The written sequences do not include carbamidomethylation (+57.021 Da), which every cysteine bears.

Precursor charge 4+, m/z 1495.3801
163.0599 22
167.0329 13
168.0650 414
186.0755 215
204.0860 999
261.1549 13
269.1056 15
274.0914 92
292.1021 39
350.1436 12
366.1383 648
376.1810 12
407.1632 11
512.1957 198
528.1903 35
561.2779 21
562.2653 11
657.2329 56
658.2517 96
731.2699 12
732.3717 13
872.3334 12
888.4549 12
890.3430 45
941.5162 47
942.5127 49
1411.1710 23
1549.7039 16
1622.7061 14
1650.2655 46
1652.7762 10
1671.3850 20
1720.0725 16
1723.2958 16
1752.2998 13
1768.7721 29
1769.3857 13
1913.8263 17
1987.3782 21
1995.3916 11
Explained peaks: -
Match: no confident match

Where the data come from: Digestion enzyme: trypsin. Fragmentation was done with HCD.